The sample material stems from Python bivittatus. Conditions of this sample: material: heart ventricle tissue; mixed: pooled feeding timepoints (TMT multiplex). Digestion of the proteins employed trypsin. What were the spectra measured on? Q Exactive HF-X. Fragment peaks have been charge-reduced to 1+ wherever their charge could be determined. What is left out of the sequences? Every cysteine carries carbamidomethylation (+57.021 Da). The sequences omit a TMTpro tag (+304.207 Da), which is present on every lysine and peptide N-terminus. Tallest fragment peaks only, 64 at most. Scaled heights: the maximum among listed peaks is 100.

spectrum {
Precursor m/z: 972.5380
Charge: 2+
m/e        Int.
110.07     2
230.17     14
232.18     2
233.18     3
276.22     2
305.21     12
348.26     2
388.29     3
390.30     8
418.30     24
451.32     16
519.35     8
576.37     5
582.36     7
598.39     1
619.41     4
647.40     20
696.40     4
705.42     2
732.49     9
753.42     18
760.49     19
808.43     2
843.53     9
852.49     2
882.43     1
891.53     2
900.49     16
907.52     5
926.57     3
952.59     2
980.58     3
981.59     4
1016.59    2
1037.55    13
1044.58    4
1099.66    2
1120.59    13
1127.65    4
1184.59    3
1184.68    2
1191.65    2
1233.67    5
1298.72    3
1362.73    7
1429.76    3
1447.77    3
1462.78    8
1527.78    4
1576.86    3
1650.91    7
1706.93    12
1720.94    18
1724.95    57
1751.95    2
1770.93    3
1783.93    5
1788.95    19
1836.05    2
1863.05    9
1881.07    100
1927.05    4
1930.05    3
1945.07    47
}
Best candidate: LTGAIM(ox)HFGNMK
Estimated confidence: 99%
Mods: oxidation on M6
Error: -0.2 ppm
Share of listed intensity explained: 43%
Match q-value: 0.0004
Source protein: Myosin heavy chain, cardiac muscle isoform isoform X3 (LOC103050634, A0A9F2QWV4)
Species: Python bivittatus
Measured neutral mass: 1943.061 Da
Residues the ladder does not order: none
What each peak is:
b1 418.30
b4 647.40
b5 760.49
y4 753.42
y5 900.49
y1 451.32
y7-CH4SO 1120.59
y6 1037.55
cleaved tag 305.21
b6-CH4SO 843.53
a5 732.49
b2 519.35
y11-CH4SO 1462.78
a1 390.30
b10 1362.73
y2 582.36
b3 576.37
b6 907.52
y8-CH4SO 1233.67
b8-CH4SO 1127.65
b7 1044.58
a4 619.41
y3 696.40
b11-CH4SO 1429.76
y7 1184.59
b10-CH4SO 1298.72
b7-CH4SO 980.58
b8 1191.65
Imm-H 110.07
b9-CH4SO 1184.68
a7 1016.59